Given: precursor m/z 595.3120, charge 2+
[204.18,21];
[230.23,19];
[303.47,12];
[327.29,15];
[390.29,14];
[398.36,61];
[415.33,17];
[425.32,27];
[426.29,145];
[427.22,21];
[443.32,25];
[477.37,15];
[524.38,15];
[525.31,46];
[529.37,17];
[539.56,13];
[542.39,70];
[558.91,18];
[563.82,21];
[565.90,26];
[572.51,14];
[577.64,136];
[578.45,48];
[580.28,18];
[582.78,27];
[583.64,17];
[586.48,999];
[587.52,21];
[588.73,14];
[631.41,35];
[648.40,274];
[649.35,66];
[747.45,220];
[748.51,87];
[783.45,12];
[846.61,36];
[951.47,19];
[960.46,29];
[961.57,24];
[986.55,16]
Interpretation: QTNVVGNSSVGK (0.99)
Mods: none; Molecular formula: C48H84N16O19; Monoisotopic mass: 1188.6099 Da; Precursor mass error: -0.4 ppm; Explained intensity: 80%; Bonds covered: 7 of 11; Observed mass: 1188.609 Da
Marked peaks:
[204.18,21] [y2];
[230.23,19] [b2];
[303.47,12] [?];
[327.29,15] [?];
[390.29,14] [y4];
[398.36,61] [?];
[415.33,17] [?];
[425.32,27] [b4-H2O];
[426.29,145] [b4-NH3];
[427.22,21] [b4-NH3+i];
[443.32,25] [b4];
[477.37,15] [y5];
[524.38,15] [b5-H2O];
[525.31,46] [b5-NH3];
[529.37,17] [?];
[539.56,13] [?];
[542.39,70] [b5];
[558.91,18] [?];
[563.82,21] [?];
[565.90,26] [?];
[572.51,14] [?];
[577.64,136] [?];
[578.45,48] [?];
[580.28,18] [?];
[582.78,27] [?];
[583.64,17] [?];
[586.48,999] [prec-H2O(2+)];
[587.52,21] [?];
[588.73,14] [?];
[631.41,35] [y7-NH3];
[648.40,274] [y7];
[649.35,66] [y7+i];
[747.45,220] [y8];
[748.51,87] [y8+i];
[783.45,12] [?];
[846.61,36] [y9];
[951.47,19] [?];
[960.46,29] [y10];
[961.57,24] [?];
[986.55,16] [b10]

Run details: Species in the dataset: Bathymodiolus thermophilus and Bathymodiolus azoricus. The sample: material: gill tissue. Cleavage enzyme: trypsin. Fragment masses are of low resolution, good to about 0.5 m/z.